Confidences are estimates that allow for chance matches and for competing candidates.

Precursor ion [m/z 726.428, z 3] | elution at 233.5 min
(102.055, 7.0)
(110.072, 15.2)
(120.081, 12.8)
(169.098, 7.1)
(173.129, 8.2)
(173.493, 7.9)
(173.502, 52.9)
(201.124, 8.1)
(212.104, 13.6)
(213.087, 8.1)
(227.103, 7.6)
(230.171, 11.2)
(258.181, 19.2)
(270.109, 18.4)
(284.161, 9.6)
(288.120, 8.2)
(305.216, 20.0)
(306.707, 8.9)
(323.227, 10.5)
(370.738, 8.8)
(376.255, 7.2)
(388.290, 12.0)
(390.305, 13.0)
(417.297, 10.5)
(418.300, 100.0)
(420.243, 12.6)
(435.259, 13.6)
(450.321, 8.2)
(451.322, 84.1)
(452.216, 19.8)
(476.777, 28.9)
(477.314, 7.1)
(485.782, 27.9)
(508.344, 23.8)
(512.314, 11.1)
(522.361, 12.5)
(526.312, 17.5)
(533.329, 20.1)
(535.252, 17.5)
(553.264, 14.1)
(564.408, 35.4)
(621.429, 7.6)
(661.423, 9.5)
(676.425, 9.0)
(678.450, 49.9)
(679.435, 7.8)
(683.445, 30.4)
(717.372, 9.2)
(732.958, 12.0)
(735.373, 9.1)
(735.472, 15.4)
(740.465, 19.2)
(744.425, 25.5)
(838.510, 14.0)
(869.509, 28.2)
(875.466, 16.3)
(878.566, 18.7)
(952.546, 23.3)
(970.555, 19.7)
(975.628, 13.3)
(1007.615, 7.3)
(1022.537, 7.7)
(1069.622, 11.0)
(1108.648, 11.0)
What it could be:
1. (tmtpro)-LPPAGETVTESLNLK(tmtpro), firm, 99%
Modifications: a TMTpro tag on the N-terminus and a TMTpro tag on K15; Calculated monoisotopic mass: 2176.2600 Da; Backbone bonds with an ion: 11 of 14; From protein: Coiled-coil domain-containing protein 86 (Ccdc86, Q9JJ89); Protein positions: 263-277; Precursor neutral mass: 2176.262 Da; Residues the ladder does not order: P2-A4, S11-L12
Fragment ions:
102.055,E immonium
169.098,int. PA
173.129,int. TV-28
201.124,int. TV
270.109,int. GET-18
288.120,int. GET
305.216,intact tag
390.305,a1
418.300,b1
451.322,y1
452.216,int. PPAGE
553.264,int. PPAGET
564.408,y2
661.423,y3-17
678.450,y3
683.445,b4
740.465,b5
869.509,b6
878.566,y5
952.546,b7-18
970.555,b7
1007.615,y6
1069.622,b8
1108.648,y7

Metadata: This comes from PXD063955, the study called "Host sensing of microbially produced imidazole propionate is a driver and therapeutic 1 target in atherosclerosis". The sample was sourced from Mus musculus. The protein sample was treated with trypsin for digestion. For these measurements the instrument was Orbitrap Fusion and fragmentation was done by HCD.